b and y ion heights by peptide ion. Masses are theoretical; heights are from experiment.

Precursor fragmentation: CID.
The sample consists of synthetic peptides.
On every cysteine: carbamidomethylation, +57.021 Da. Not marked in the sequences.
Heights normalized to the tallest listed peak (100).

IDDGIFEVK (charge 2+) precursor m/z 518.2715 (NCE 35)
147.113 1 y1
229.118 27 b2
246.181 16 y2
261.650 2 y4++
344.145 10 b3
346.703 4 y6++
375.224 7 y3
401.167 14 b4
404.216 3 y7++
461.729 6 y8++
522.292 12 y4
635.376 15 y5
661.319 6 b6
692.398 24 y6
790.362 8 b7
807.425 100 y7
889.430 8 b8
922.452 41 y8

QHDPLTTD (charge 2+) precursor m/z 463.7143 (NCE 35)
134.045 3 y1
235.092 92 y2
266.125 3 b2
336.140 38 y3
346.672 3 b6++
381.152 11 b3
397.196 58 b7++
399.685 4 y7++
449.224 4 y4
546.277 8 y5
591.289 56 b5
661.304 3 y6
692.336 100 b6
793.384 16 b7
798.363 21 y7

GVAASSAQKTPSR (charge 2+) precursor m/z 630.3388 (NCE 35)
228.134 12 b3
262.151 2 y2
299.171 8 b4
358.706 4 y6++
359.204 59 y3
386.203 5 b5
394.225 1 y7++
437.741 10 y8++
460.251 67 y4
473.235 3 b6
481.257 20 y9++
499.767 3 b11++
516.775 46 y10++
543.283 16 b12++
544.273 7 b7
552.294 100 y11++
588.346 32 y5
601.828 5 y12++
672.331 11 b8
716.405 34 y6
787.442 31 y7
800.426 13 b9
874.474 44 y8
901.474 44 b10
961.506 53 y9
1032.543 14 y10
1085.559 5 b12
1103.580 11 y11

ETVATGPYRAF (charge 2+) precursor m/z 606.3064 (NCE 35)
231.098 9 b2
237.123 23 y2
327.174 7 y5++
330.166 19 b3
355.685 15 y6++
393.224 45 y3
401.203 28 b4
406.208 13 y7++
441.727 43 y8++
488.248 9 b9++
491.261 25 y9++
502.251 40 b5
523.767 100 b10++
541.785 15 y10++
556.288 8 y4
559.272 27 b6

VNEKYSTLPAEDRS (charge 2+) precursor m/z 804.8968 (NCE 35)
262.151 5 y2
343.161 7 b3
377.178 8 y3
394.201 4 y7++
471.256 5 b4
506.221 3 y4
569.772 2 y10++
577.258 5 y5
616.812 13 b11++
634.320 41 b5
674.310 100 y6
698.341 16 y12++
721.352 6 b6
752.376 7 b13++
755.363 13 y13++
787.394 45 y7
822.399 4 b7
888.442 20 y8
935.483 29 b8
975.474 68 y9
1032.536 1 b9
1103.573 2 b10
1138.537 64 y10
1232.616 6 b11
1266.632 7 y11
1347.643 6 b12
1395.675 2 y12

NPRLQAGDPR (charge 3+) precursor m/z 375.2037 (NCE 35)
272.172 52 y2
305.177 2 b5++
340.696 4 b6++
426.720 100 b8++
444.220 3 y4
481.288 1 b4
505.281 2 y9++
515.257 4 y5
609.347 3 b5